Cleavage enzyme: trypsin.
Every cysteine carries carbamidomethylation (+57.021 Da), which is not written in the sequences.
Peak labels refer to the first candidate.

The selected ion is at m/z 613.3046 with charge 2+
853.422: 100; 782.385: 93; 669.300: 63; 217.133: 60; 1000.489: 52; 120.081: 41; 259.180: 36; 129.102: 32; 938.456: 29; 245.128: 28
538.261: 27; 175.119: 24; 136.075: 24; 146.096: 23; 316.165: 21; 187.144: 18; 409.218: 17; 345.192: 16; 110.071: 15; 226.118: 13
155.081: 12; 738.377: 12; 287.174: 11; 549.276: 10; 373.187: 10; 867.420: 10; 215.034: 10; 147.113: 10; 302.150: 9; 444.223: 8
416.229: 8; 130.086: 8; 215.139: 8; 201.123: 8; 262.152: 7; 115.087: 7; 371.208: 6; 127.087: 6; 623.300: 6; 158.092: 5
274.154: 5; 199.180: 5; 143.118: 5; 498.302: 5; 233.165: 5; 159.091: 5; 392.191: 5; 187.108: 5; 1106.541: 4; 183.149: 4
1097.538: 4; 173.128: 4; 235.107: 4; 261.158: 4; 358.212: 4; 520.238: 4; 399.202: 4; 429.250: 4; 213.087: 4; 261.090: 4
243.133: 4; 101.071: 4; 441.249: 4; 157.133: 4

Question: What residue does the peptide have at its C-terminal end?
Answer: It is arginine (R).

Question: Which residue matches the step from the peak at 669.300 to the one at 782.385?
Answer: It works out to 113.085, which fits leucine or isoleucine (L/I) (residue mass 113.084).

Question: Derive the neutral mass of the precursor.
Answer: A neutral mass of 1224.595 Da follows from (m/z − 1.00728) × 2.

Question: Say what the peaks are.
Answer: [(175.119, "y1 +R"), (262.152, "y2 +S"), (409.218, "y3 +F"), (538.261, "y4 +E"), (669.300, "y5 +M"), (782.385, "y6 +L"), (853.422, "y7 +A"), (1000.489, "y8 +F"), (1097.538, "y9 +P"), (549.276, "y9 2+"), (226.118, "b3 +AGP"), (373.187, "b4 +F"), (444.223, "b5 +A"), (158.092, "y1-NH3"), (392.191, "y3-NH3"), (101.071, "a2"), (345.192, "a4"), (416.229, "a5"), (127.087, "internal GP-CO"), (155.081, "internal GP"), (217.133, "internal PF-CO"), (235.107, "internal FS"), (245.128, "internal PF"), (261.090, "internal ME"), (302.150, "internal GPF"), (316.165, "internal PFA"), (429.250, "internal PFAL"), (120.081, "Imm-F")]

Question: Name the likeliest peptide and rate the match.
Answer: AGPFALMEFSR
P(correct): 99%
Alternatives: n/a

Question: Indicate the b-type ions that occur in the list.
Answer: b3, b4 and b5.

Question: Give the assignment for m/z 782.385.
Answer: You are looking at y6 at m/z 782.385, which corresponds to the last 6 residues (LMEFSR), charge 1+.

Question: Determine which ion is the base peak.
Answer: That's y7 at m/z 853.422, in other words the last 7 residues (ALMEFSR), charge 1+.

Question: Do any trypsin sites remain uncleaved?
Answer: None were missed.